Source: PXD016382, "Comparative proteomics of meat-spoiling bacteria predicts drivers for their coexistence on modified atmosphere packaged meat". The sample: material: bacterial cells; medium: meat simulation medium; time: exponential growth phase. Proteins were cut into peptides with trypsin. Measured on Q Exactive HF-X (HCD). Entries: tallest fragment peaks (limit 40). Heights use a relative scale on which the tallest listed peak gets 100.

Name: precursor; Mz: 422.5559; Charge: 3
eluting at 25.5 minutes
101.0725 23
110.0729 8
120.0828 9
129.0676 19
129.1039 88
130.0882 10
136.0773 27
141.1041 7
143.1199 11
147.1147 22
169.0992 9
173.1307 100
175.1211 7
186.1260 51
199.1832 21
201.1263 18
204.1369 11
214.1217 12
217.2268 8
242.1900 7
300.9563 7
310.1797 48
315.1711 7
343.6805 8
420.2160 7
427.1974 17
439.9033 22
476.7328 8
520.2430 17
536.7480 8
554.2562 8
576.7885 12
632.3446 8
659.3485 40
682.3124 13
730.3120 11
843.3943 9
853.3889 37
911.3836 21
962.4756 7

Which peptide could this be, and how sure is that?
IIKNDGAEDYK
Estimated confidence: very high, 99%

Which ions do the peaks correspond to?
129.10 = y1-H2O, 130.09 = y1-NH3, 136.08 = imm Y, 147.11 = y1, 199.18 = a2, 310.18 = y2, 520.24 = y9++, 554.26 = y4, 576.79 = y10++, 682.31 = y6, 911.38 = y8

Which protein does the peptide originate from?
Oligopeptidase F (pepF, A0AB35FY78, Leuconostoc gelidum), residues 537 to 547; the same sequence is also encoded elsewhere (other genes: 1).